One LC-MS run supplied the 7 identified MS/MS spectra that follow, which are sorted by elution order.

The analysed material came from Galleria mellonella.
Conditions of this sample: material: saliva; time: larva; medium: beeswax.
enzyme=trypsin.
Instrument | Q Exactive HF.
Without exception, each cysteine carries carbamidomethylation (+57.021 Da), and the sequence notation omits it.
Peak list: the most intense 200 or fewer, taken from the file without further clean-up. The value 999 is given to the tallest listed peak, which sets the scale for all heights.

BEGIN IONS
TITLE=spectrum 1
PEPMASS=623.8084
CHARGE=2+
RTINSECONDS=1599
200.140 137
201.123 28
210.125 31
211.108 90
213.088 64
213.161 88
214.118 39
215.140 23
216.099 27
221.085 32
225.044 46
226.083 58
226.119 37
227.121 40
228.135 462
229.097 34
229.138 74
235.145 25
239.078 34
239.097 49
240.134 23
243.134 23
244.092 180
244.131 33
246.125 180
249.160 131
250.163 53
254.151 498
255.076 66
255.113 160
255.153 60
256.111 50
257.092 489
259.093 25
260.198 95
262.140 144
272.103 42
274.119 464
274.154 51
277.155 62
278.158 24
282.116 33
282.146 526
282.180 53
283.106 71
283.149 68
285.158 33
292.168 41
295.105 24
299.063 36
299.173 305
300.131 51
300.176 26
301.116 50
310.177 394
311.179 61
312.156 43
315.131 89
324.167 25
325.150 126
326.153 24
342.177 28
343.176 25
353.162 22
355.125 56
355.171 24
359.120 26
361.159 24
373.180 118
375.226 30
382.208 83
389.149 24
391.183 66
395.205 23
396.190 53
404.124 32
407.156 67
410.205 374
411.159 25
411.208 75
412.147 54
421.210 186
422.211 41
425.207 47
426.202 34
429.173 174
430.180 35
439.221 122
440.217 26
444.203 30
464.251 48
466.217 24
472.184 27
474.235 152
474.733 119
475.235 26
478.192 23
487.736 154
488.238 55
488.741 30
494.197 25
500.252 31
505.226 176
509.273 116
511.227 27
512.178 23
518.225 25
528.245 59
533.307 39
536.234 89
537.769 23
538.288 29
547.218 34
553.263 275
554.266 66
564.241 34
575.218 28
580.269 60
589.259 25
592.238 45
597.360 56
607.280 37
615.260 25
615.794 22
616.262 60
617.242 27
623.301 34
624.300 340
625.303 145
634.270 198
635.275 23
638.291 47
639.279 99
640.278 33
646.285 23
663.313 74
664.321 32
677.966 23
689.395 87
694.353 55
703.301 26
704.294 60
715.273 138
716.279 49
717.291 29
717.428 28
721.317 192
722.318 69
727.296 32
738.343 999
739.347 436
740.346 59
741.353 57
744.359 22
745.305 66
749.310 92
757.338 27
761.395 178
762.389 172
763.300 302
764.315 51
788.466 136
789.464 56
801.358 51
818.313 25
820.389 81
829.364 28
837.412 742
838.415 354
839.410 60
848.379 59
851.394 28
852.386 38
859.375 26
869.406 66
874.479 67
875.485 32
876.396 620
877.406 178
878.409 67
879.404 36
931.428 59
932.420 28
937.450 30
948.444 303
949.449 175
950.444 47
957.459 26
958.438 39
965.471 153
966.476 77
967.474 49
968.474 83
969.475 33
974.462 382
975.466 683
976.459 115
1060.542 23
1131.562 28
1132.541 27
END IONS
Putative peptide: [Gln->pyro-Glu]-QAVQVNANEYK
Confidence in the match: 99%
Formula: C54H83N15O19; Calculated monoisotopic mass: 1245.5990 Da
Assigned peaks: y2 (310.177), y3 (439.221), y4 (553.263), y6 (738.343), y7 (837.412), y8 (965.471), b3 (282.146), b4 (410.205), b5 (509.273), b7 (694.353), y2-H2O (292.168), y3-H2O (421.210), y4-NH3 (536.234), y5-NH3 (607.280), y6-NH3 (721.317), y6-NH3++ (361.159), y7-NH3 (820.389), y8-NH3 (948.444), y8-H2O++ (474.235), a3 (254.151), a4 (382.208), VNA internal (285.158), AVQ internal (299.173), NAN internal (300.131), ANE internal (315.131), QVN internal (342.177), NEY-H2O internal (389.149), NEY internal (407.156), NANE internal (429.173), ANEY internal (478.192), a3 isotope (255.153), b3 isotope (283.149), AVQ internal isotope (300.176), y2 isotope (311.179), b4 isotope (411.208), y3-H2O isotope (422.211), NANE internal isotope (430.180), y8-H2O++ isotope (474.733), y8-H2O++ 2nd isotope (475.235), y4 isotope (554.266), y6-NH3 isotope (722.318), y6 isotope (739.347), y6 2nd isotope (740.346), y6 3rd isotope (741.353), y7 isotope (838.415), y8-NH3 isotope (949.449), y8-NH3 2nd isotope (950.444), y8 isotope (966.476), y8 2nd isotope (967.474)

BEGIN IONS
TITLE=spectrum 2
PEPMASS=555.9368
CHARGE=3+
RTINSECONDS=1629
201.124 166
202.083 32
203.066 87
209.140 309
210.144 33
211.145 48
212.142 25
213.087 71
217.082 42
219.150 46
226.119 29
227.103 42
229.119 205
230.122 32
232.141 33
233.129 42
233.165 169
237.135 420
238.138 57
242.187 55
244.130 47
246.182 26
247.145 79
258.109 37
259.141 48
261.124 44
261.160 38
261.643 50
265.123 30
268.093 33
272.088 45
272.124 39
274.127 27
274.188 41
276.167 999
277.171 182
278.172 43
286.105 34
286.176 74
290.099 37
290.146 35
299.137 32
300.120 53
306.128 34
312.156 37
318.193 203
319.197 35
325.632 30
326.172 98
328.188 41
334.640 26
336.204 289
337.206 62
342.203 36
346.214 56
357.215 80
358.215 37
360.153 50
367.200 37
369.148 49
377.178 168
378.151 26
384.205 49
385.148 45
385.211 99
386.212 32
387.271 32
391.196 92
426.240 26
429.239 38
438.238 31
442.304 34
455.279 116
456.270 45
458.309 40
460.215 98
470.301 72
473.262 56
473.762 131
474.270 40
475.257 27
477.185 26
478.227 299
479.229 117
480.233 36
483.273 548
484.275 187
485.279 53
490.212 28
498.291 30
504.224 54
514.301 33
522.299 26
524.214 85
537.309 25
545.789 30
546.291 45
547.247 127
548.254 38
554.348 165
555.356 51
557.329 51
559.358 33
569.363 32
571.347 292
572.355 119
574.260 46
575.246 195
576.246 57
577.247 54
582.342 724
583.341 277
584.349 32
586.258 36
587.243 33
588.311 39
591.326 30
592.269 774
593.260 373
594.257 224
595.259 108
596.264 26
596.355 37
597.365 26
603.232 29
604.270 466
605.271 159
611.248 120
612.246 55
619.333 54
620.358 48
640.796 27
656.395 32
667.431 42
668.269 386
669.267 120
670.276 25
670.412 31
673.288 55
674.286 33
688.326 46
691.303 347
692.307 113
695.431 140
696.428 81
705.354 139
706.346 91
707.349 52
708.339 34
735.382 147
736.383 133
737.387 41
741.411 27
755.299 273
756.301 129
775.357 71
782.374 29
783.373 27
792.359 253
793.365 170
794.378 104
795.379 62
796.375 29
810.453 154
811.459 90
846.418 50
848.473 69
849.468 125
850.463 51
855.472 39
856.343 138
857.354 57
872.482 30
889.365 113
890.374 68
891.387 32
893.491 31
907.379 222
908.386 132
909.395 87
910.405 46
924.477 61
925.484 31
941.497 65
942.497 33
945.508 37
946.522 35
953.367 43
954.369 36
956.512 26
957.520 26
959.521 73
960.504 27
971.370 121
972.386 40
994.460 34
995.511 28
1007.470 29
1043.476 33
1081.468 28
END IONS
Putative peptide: HVVFVLDTSGSM[Oxidation]SDR
Confidence in the match: 99%
Formula: C70H112N20O25S; Calculated monoisotopic mass: 1664.7828 Da
Assigned peaks: y2 (290.146), y3 (377.178), y4 (524.214), y5 (611.248), y5++ (306.128), y6 (668.269), y6++ (334.640), y7 (755.299), y7++ (378.151), y8 (856.343), y9 (971.370), y11++ (592.269), b2 (237.135), b3 (336.204), b4 (483.273), b5 (582.342), b6 (695.431), b7 (810.453), y3-NH3 (360.153), y4-CH4SO (460.215), y5-CH4SO (547.247), y5-CH4SO++ (274.127), y6-CH4SO (604.270), y6-H2O++ (325.632), y7-CH4SO (691.303), y7-H2O++ (369.148), y9-CH4SO (907.379), y9-H2O (953.367), y9-H2O++ (477.185), b3-H2O (318.193), b8-H2O (893.491), a2 (209.140), a4 (455.279), a5 (554.348), a6 (667.431), VLD internal (328.188), VVF internal (346.214), VLDT internal (429.239), FVLD internal (475.257), a2 isotope (210.144), b2 isotope (238.138), b3-H2O isotope (319.197), b3 isotope (337.206), b4 isotope (484.275), b4 2nd isotope (485.279), y5-CH4SO isotope (548.254), a5 isotope (555.356), b5 isotope (583.341), b5 2nd isotope (584.349), y6-CH4SO isotope (605.271), y5 isotope (612.246), y6 isotope (669.267), y6 2nd isotope (670.276), y7-CH4SO isotope (692.307), y7 isotope (756.301), b7 isotope (811.459), y9-CH4SO isotope (908.386), y9-CH4SO 2nd isotope (909.395), y9-CH4SO 3rd isotope (910.405), y9-H2O isotope (954.369)

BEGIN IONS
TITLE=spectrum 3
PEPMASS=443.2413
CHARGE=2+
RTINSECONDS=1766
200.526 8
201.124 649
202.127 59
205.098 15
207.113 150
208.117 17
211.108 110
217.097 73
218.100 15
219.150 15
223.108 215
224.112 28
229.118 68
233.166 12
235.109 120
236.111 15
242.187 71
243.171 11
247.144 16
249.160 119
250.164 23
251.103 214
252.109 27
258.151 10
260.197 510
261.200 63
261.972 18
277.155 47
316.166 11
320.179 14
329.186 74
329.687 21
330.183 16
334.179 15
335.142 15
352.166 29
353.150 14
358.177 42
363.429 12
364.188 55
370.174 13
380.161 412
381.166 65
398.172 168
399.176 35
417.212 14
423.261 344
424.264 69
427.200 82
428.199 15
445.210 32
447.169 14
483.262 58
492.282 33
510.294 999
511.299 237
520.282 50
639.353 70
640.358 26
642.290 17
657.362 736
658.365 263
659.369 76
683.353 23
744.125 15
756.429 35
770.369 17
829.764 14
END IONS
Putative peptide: EVFSYLK
Confidence in the match: 99%
Formula: C43H64N8O12; Calculated monoisotopic mass: 884.4644 Da
Assigned peaks: y2 (260.197), y3 (423.261), y4 (510.294), y5 (657.362), y5++ (329.186), y6 (756.429), b2 (229.118), y2-H2O (242.187), y2-NH3 (243.171), y4-H2O (492.282), y5-H2O (639.353), y5-H2O++ (320.179), b2-H2O (211.108), b3-H2O (358.177), b4-H2O (445.210), a2 (201.124), FS-CO internal (207.113), FS-H2O internal (217.097), VF-CO internal (219.150), SY-CO internal (223.108), FS internal (235.109), VF internal (247.144), YL-CO internal (249.160), SY internal (251.103), YL internal (277.155), VFS-H2O internal (316.166), VFS internal (334.179), SYL internal (364.188), FSY-H2O internal (380.161), FSY internal (398.172), a2 isotope (202.127), FS-CO internal isotope (208.117), FS-H2O internal isotope (218.100), SY-CO internal isotope (224.112), FS internal isotope (236.111), YL-CO internal isotope (250.164), SY internal isotope (252.109), y2 isotope (261.200), y5++ isotope (329.687), FSY-H2O internal isotope (381.166), FSY internal isotope (399.176), y3 isotope (424.264), y4 isotope (511.299), y5-H2O isotope (640.358), y5 isotope (658.365), y5 2nd isotope (659.369)

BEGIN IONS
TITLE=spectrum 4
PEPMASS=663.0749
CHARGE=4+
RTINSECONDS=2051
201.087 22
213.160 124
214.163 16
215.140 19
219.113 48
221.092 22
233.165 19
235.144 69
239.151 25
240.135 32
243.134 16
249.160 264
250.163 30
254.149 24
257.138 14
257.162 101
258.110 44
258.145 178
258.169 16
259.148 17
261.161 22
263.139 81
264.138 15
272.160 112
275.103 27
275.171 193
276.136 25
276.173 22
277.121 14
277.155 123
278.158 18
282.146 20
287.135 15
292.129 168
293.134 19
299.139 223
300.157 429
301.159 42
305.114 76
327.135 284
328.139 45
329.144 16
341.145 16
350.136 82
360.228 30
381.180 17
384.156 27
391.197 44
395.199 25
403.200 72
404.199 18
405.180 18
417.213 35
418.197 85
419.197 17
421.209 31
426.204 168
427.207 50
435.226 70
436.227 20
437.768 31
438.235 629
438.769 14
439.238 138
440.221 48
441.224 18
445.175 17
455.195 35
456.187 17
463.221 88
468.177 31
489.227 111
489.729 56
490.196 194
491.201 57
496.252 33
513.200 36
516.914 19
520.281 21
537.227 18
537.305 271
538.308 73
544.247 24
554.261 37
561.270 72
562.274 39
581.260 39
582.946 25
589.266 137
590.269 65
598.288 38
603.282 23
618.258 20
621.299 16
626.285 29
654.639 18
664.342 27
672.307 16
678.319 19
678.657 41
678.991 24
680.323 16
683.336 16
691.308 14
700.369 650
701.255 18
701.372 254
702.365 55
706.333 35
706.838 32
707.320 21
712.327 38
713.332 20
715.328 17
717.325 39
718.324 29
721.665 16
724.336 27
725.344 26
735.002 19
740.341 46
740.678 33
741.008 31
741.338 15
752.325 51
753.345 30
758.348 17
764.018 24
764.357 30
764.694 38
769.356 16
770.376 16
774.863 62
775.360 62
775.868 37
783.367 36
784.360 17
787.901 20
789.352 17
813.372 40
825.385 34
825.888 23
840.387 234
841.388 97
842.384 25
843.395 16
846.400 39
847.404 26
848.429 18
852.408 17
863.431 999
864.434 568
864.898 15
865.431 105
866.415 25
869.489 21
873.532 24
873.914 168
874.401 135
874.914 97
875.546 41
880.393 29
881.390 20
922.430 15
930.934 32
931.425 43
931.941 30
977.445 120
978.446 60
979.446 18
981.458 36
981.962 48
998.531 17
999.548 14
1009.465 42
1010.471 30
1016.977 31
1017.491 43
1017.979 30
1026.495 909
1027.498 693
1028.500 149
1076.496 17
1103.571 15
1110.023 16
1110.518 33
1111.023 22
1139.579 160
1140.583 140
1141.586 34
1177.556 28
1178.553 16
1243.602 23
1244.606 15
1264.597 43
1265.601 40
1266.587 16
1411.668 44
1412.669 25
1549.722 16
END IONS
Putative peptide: VLFAGEATNPTHFSTVHGASETGYR
Confidence in the match: 90%
Formula: C117H173N33O38; Calculated monoisotopic mass: 2648.2619 Da
Assigned peaks: y3 (395.199), y4 (496.252), y6 (712.327), y7 (783.367), y8 (840.387), y9 (977.445), y9++ (489.227), y11 (1177.556), y12 (1264.597), y13 (1411.668), y13++ (706.333), y14++ (774.863), y14+++ (516.914), y15++ (825.385), y16++ (873.914), y16+++ (582.946), y17++ (930.934), y18++ (981.458), y18+++ (654.639), y19++ (1016.977), y19+++ (678.319), y21++ (1110.023), y21+++ (740.341), y22+++ (764.018), b2 (213.160), b3 (360.228), y16-H2O++ (864.898), y17-NH3++ (922.430), y24-H2O++ (1266.587), b2 isotope (214.163), y9++ isotope (489.729), y19+++ isotope (678.657), y19+++ 2nd isotope (678.991), y13++ isotope (706.838), y6 isotope (713.332), y21+++ isotope (740.678), y21+++ 2nd isotope (741.008), y21+++ 3rd isotope (741.338), y22+++ isotope (764.357), y22+++ 2nd isotope (764.694), y14++ isotope (775.360), y14++ 2nd isotope (775.868), y15++ isotope (825.888), y8 isotope (841.388), y8 2nd isotope (842.384), y9 isotope (978.446), y9 2nd isotope (979.446), y18++ isotope (981.962), y21++ isotope (1110.518), y21++ 2nd isotope (1111.023), y11 isotope (1178.553), y12 isotope (1265.601), y13 isotope (1412.669)
Looks chimeric with: GEIYYYVYQK, 2+, precursor 663.33. Ions: y2 (275.171), b3 (300.157), y3 (438.235), b4 (463.221), y4 (537.305), b5 (626.285), y5 (700.369), y6 (863.431), y7 (1026.495), y8 (1139.579)

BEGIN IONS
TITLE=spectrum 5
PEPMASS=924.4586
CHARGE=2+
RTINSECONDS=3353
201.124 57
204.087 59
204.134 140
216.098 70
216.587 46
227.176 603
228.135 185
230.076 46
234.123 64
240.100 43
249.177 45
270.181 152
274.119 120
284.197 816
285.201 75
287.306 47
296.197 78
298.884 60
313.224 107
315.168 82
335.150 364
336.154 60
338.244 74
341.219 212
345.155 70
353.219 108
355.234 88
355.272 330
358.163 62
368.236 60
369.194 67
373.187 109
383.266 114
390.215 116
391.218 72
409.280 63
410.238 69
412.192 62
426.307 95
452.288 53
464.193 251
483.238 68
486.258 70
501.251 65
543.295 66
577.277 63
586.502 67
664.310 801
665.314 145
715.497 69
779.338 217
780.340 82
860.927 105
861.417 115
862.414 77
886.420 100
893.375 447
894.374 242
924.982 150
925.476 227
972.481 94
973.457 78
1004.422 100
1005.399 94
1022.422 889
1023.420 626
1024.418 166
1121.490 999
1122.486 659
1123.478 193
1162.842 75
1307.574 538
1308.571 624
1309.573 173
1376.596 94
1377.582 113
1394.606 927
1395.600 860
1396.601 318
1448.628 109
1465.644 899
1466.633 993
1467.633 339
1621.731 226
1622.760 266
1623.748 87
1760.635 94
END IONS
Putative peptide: LLGVASWVENDSIECR
Confidence in the match: 99%
Formula: C79H126N22O27S; Calculated monoisotopic mass: 1846.8883 Da
Assigned peaks: y2 (335.150), y3 (464.193), y4 (577.277), y5 (664.310), y6 (779.338), y7 (893.375), y8 (1022.422), y9 (1121.490), y10 (1307.574), y11 (1394.606), y12 (1465.644), y14 (1621.731), b2 (227.176), b3 (284.197), b4 (383.266), y8-NH3 (1005.399), y11-H2O (1376.596), y11-NH3 (1377.582), a4 (355.272), SI internal (201.124), GVA internal (228.135), ND internal (230.076), LGV internal (270.181), SW internal (274.119), GVAS internal (315.168), LGVA internal (341.219), ASW internal (345.155), SWV internal (373.187), b3 isotope (285.201), y2 isotope (336.154), y5 isotope (665.314), y6 isotope (780.340), y7 isotope (894.374), y8 isotope (1023.420), y8 2nd isotope (1024.418), y9 isotope (1122.486), y10 isotope (1308.571), y10 2nd isotope (1309.573), y11 isotope (1395.600), y11 2nd isotope (1396.601)

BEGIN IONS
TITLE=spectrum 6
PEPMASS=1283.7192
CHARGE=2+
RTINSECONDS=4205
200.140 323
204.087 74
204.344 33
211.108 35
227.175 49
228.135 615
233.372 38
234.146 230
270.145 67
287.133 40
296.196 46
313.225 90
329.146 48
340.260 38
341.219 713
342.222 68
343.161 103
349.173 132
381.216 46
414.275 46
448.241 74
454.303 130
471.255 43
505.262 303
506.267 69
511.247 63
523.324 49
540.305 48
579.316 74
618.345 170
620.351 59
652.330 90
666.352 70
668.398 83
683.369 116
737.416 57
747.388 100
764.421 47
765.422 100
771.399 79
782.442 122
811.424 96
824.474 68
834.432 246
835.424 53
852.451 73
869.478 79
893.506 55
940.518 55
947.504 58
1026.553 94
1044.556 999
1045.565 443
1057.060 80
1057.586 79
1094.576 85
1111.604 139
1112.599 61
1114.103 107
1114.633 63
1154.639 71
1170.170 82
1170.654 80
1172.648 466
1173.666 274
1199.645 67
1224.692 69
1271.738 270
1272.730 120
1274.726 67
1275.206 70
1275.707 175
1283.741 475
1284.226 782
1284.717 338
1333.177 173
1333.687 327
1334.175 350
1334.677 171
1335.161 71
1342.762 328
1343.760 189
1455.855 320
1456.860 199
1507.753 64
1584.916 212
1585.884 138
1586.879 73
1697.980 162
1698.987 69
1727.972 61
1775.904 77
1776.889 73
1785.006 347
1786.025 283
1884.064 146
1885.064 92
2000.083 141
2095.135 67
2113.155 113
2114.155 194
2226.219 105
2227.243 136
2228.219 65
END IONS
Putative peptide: NLILNDVSLELAVKPLSEIGVDSK
Confidence in the match: 99%
Formula: C114H196N28O38; Calculated monoisotopic mass: 2565.4265 Da
Assigned peaks: y2 (234.146), y3 (349.173), y4 (448.241), y5 (505.262), y6 (618.345), y7 (747.388), y8 (834.432), y9 (947.504), y10 (1044.556), y11 (1172.648), y12 (1271.738), y13 (1342.762), y14 (1455.855), y15 (1584.916), y16 (1697.980), y17 (1785.006), y18 (1884.064), y20 (2113.155), y20++ (1057.060), y21 (2226.219), y22++ (1170.170), b2 (228.135), b3 (341.219), b4 (454.303), b6 (683.369), b7 (782.442), b8 (869.478), b10 (1111.604), b11 (1224.692), y10-H2O (1026.553), y11-H2O (1154.639), y20-H2O (2095.135), b2-NH3 (211.108), b6-NH3 (666.352), b7-H2O (764.421), b7-NH3 (765.422), b8-NH3 (852.451), b10-NH3 (1094.576), a2 (200.140), a3 (313.225), p-H2O++ (1274.726), p-NH3++ (1275.206), LI internal (227.175), NDV internal (329.146), LIL internal (340.260), LND internal (343.161), PLSEI internal (540.305), b3 isotope (342.222), y5 isotope (506.267), y10 isotope (1045.565), b10 isotope (1112.599), p-NH3++ isotope (1275.707), y13 isotope (1343.760), y14 isotope (1456.860), y16 isotope (1698.987), y17 isotope (1786.025), y18 isotope (1885.064), y20 isotope (2114.155)

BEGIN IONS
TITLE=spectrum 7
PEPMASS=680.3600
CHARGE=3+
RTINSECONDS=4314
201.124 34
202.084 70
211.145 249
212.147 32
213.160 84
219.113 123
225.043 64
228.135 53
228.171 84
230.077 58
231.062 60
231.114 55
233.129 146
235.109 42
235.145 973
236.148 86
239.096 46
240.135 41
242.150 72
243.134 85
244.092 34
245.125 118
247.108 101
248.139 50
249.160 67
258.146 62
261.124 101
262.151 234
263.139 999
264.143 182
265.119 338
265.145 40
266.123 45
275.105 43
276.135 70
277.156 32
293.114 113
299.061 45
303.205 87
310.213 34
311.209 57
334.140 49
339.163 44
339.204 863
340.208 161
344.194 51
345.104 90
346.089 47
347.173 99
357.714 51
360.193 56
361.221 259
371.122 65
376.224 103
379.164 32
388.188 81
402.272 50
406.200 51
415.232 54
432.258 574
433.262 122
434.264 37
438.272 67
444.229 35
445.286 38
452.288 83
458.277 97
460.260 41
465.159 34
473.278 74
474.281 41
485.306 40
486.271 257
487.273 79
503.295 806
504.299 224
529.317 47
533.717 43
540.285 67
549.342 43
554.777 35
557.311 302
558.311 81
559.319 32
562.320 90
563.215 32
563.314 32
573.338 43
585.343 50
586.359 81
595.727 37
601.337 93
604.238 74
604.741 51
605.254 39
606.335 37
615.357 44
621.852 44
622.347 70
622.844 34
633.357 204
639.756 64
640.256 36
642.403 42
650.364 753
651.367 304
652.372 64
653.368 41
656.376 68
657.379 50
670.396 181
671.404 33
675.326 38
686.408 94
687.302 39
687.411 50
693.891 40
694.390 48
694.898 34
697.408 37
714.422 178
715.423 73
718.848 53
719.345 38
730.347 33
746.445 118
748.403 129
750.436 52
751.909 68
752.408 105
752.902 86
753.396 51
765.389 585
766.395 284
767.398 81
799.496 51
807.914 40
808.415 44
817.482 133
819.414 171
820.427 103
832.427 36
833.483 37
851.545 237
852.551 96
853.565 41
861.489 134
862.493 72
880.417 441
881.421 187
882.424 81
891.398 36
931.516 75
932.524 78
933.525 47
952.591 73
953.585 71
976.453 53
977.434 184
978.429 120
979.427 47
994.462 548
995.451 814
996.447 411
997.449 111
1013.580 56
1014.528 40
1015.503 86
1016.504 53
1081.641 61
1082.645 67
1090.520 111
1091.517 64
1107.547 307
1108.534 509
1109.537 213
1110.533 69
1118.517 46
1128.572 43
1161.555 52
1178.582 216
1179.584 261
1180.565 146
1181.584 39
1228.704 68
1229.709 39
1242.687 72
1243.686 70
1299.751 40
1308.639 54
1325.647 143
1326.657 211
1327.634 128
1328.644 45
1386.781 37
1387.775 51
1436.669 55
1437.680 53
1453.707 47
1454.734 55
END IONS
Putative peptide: VYIPLQFALNDDFAAVSR
Confidence in the match: 99%
Formula: C95H143N23O27; Calculated monoisotopic mass: 2038.0524 Da
Assigned peaks: y2 (262.151), y3 (361.221), y4 (432.258), y5 (503.295), y6 (650.364), y7 (765.389), y8 (880.417), y9 (994.462), y10 (1107.547), y11 (1178.582), y12 (1325.647), y13 (1453.707), y15++ (832.427), b2 (263.139), b3 (376.224), b4 (473.278), b5 (586.359), b6 (714.422), b7 (861.489), b8 (932.524), y3-NH3 (344.194), y4-NH3 (415.232), y5-NH3 (486.271), y9-H2O (976.453), y9-NH3 (977.434), y10-NH3 (1090.520), y11-NH3 (1161.555), y13-NH3 (1436.669), y13-NH3++ (718.848), a2 (235.145), ND-CO internal (202.084), IP internal (211.145), FA internal (219.113), LN internal (228.135), ND internal (230.077), DD internal (231.062), AVS-H2O internal (240.135), LQ internal (242.150), QF-CO internal (248.139), YI-CO internal (249.160), AVS internal (258.146), QF internal (276.135), YI internal (277.156), DFA internal (334.140), PLQ internal (339.204), NDD internal (345.104), QFA internal (347.173), IPLQ internal (452.288), LQFA internal (460.260), PLQFA internal (557.311), PLQFAL internal (670.396), IP internal isotope (212.147), a2 isotope (236.148), b2 isotope (264.143), b2 2nd isotope (265.145), PLQ internal isotope (340.208), y4 isotope (433.262), y4 2nd isotope (434.264), b4 isotope (474.281), y5-NH3 isotope (487.273), y5 isotope (504.299), PLQFA internal isotope (558.311), PLQFA internal 2nd isotope (559.319), y6 isotope (651.367), y6 2nd isotope (652.372), PLQFAL internal isotope (671.404), b6 isotope (715.423), y13-NH3++ isotope (719.345), y7 isotope (766.395), y7 2nd isotope (767.398), b7 isotope (862.493), y8 isotope (881.421), y8 2nd isotope (882.424), b8 isotope (933.525), y9-NH3 isotope (978.429), y9-NH3 2nd isotope (979.427), y10-NH3 isotope (1091.517), y11 isotope (1179.584), y12 isotope (1326.657), y13-NH3 isotope (1437.680)